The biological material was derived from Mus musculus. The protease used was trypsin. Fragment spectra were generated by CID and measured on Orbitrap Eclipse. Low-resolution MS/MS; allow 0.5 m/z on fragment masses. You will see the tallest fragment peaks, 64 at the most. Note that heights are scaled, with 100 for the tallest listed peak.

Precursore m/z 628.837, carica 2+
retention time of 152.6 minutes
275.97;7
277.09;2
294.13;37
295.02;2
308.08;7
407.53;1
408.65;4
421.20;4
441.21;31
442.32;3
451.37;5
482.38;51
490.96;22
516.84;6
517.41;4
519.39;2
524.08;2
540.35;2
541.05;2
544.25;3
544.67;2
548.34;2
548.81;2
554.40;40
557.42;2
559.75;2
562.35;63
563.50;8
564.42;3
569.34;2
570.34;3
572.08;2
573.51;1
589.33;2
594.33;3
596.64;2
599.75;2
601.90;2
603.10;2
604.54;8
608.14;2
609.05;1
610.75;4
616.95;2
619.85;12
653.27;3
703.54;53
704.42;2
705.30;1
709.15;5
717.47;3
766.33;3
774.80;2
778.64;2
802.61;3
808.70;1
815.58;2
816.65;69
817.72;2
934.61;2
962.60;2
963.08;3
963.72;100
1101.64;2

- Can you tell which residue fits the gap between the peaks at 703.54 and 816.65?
  Subtraction gives 113.11, which matches the residue mass of leucine or isoleucine (L/I) (113.08).

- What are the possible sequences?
  1) (tmtpro)-WLVLFC(cam)D (prob. 0.99)

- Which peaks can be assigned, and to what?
  294.13 y2; 441.21 y3; 442.32 y3 isotope; 554.40 y4; 604.54 b2; 619.85 prec-18(2+); 703.54 b3; 704.42 b3 isotope; 816.65 b4; 817.72 b4 isotope; 963.72 b5